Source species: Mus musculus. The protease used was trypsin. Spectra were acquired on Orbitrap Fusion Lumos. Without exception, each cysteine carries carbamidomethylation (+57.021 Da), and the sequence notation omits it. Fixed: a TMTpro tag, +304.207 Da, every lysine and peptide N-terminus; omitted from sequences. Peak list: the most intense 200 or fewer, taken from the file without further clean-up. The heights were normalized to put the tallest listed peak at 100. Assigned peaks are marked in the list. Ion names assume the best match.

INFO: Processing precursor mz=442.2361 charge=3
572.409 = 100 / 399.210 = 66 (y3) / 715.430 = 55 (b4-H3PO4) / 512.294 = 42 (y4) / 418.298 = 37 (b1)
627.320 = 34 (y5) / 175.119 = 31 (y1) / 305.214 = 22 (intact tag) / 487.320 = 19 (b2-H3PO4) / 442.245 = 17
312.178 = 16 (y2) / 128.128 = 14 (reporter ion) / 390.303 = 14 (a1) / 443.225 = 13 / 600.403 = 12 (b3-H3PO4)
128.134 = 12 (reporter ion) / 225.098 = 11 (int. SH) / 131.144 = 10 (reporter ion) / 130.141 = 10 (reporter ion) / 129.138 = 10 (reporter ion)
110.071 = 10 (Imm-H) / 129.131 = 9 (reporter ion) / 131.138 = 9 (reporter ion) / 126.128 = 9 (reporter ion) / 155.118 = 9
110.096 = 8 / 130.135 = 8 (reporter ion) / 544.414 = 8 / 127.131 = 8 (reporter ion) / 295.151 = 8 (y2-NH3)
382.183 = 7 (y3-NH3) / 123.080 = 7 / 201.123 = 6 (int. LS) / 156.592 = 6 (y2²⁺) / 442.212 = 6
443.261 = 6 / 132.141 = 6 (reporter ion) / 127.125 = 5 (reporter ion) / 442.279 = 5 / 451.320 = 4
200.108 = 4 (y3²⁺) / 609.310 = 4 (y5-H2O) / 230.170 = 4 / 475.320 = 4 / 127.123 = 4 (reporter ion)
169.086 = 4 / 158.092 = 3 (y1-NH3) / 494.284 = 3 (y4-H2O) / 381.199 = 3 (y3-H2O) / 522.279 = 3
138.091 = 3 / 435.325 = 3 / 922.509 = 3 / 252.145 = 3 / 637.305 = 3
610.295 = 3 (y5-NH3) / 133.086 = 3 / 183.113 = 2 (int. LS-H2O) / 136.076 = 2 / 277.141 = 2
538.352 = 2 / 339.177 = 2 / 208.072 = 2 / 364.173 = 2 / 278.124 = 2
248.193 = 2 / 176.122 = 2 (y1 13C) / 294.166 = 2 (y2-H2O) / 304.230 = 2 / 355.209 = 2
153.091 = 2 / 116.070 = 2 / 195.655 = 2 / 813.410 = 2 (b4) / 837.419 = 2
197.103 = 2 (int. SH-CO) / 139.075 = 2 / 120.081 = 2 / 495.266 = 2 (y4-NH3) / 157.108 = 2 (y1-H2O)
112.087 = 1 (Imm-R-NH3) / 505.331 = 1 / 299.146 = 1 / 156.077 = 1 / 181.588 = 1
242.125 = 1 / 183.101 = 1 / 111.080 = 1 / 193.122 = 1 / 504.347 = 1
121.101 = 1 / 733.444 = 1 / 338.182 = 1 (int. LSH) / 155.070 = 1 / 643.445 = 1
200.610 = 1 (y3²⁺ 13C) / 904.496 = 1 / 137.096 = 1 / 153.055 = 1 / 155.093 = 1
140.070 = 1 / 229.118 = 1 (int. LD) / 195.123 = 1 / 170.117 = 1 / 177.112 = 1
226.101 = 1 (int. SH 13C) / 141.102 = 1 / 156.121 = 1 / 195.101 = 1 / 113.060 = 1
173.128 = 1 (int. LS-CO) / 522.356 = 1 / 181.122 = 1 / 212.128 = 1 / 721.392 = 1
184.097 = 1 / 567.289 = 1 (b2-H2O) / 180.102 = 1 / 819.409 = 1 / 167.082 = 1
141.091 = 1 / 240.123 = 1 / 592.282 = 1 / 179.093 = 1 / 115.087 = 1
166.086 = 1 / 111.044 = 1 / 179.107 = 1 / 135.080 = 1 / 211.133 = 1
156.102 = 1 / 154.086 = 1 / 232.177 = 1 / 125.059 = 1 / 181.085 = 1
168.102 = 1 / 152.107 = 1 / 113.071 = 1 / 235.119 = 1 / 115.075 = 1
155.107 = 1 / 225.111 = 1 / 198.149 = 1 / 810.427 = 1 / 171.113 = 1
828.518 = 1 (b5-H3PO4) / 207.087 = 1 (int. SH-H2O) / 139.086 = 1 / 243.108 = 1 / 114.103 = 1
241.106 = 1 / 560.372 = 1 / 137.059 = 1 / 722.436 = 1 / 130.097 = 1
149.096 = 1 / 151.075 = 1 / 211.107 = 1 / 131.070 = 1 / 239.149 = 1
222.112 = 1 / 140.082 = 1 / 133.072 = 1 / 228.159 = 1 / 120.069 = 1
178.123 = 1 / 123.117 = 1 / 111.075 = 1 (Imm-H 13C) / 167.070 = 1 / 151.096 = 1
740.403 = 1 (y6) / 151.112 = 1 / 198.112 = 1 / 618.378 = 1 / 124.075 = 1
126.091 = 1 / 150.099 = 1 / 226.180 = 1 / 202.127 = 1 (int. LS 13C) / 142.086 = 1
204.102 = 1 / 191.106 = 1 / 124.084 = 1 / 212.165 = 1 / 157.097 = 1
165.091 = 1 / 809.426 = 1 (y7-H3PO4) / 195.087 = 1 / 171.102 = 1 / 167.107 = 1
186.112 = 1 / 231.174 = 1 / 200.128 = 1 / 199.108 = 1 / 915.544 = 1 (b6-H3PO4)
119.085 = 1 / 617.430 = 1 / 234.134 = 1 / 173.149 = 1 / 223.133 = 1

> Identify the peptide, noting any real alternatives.
LS[Phospho]LDLSHR - 99%

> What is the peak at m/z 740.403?
m/z 740.403 is assigned as y6, that is, the last 6 residues (LDLSHR), charge 1+.

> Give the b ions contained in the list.
b1 and b4.

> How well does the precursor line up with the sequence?
The expected m/z is 442.2364, making the error -0.6 ppm.

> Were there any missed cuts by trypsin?
No, none.